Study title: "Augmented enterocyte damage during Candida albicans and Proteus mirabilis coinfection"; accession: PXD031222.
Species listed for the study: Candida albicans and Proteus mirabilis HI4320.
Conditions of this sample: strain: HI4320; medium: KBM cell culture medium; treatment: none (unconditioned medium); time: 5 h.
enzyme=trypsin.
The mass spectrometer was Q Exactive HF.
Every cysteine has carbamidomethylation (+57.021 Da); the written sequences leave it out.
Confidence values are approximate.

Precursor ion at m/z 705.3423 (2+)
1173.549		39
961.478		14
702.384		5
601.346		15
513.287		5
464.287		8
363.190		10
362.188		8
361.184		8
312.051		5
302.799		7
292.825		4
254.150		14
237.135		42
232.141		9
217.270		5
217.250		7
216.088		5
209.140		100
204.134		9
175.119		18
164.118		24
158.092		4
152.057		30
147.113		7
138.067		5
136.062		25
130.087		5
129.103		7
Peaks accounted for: 175.119 y1 +R, 601.346 y5, 961.478 y9, 1173.549 y11 +PD, 237.135 b2 +HV, 158.092 y1-17, 209.140 a2
Top candidate: HVPDSGTDNAQLR
Match confidence: 90%
Runners-up: none found
PTMs: none
Formula: C57H92N20O22
Monoisotopic mass: 1408.6695 Da
Precursor error: +0.4 ppm
Bond coverage: 4 of 12
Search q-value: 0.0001
Protein: Ketol-acid reductoisomerase (NADP(+)) (ilvC, B4F1U6)
Taxon: Proteus mirabilis
Residues whose order the peaks leave open: H1-V2, P3-D4, S5-D8, N9-L12